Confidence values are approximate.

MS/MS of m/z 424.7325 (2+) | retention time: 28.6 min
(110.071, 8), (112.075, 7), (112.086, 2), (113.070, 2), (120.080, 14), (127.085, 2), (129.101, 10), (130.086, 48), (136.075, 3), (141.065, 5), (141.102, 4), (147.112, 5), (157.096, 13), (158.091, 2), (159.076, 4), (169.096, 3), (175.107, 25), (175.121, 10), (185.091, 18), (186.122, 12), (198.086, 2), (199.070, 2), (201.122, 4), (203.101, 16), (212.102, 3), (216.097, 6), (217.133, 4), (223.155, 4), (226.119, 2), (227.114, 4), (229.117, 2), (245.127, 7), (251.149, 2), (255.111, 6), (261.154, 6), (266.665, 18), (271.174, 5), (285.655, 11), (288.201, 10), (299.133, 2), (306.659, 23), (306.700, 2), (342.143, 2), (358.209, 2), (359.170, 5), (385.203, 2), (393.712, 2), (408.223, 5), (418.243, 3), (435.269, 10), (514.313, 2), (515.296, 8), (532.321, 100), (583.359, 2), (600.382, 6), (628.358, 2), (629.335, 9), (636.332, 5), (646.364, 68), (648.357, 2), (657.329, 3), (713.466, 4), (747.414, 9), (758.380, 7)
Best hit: TTNPFLR (prob. 0.99)
Mods: none | Precursor error: -5.6 ppm | Share of listed intensity explained: 61%
Fragment assignments:
m/z 112.09: immonium R-NH3
m/z 120.08: immonium F
m/z 158.09: y1-NH3
m/z 175.11: a2
m/z 175.12: y1
m/z 185.09: b2-H2O
m/z 198.09: internal-TN-H2O
m/z 203.10: b2
m/z 212.10: internal-NP
m/z 216.10: internal-TN
m/z 217.13: internal-PF-CO
m/z 245.13: internal-PF
m/z 266.67: y4++
m/z 271.17: y2-NH3
m/z 288.20: y2
m/z 299.13: b3-H2O
m/z 358.21: internal-PFL
m/z 359.17: internal-NPF
m/z 418.24: y3-NH3
m/z 435.27: y3
m/z 514.31: y4-H2O
m/z 515.30: y4-NH3
m/z 532.32: y4
m/z 629.34: y5-NH3
m/z 646.36: y5
m/z 747.41: y6

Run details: Cleavage enzyme: trypsin. Precursors were fragmented using HCD; instrument: Orbitrap Exploris 480.